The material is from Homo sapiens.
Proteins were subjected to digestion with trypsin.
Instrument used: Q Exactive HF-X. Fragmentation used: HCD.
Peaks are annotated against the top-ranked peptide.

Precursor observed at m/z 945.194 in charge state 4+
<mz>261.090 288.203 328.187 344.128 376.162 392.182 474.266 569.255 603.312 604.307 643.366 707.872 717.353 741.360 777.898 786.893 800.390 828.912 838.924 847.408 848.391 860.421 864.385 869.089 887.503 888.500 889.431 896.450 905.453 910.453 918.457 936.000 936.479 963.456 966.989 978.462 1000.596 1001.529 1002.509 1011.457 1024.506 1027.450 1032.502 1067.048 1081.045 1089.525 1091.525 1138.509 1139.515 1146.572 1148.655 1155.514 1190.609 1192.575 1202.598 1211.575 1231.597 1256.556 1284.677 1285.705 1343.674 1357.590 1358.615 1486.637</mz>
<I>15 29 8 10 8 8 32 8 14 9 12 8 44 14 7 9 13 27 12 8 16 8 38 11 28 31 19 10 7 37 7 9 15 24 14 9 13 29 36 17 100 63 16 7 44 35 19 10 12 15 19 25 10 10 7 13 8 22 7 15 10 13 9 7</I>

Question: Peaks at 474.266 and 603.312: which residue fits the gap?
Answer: Observed difference: 129.046. Matching residue: glutamate (E). Residue mass: 129.043.

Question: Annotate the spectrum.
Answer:
261.090,internal-ME
288.203,y_2
392.182,internal-YID
474.266,y_4
569.255,y_9-H2O^2+
603.312,y_5
717.353,y_6
800.390,y_7-CH4SO
828.912,b_14^2+
847.408,b_7
864.385,y_7
910.453,b_15^2+
963.456,y_8-CH4SO
966.989,b_16^2+
978.462,b_8
1024.506,b_17^2+
1027.450,y_8
1081.045,b_18^2+
1091.525,b_9
1146.572,b_19^2+
1155.514,y_9
1190.609,b_10
1256.556,y_10
1357.590,y_11
1486.637,y_12

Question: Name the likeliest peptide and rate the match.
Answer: FAEKEELMLVHSLEYIDLMETTQYM[Oxidation]NEGELR
Chance of being right: 0.99
Also possible: none found

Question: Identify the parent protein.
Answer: Protein deacetylase HDAC6 (HDAC6, Q9UBN7), residues 135 to 165.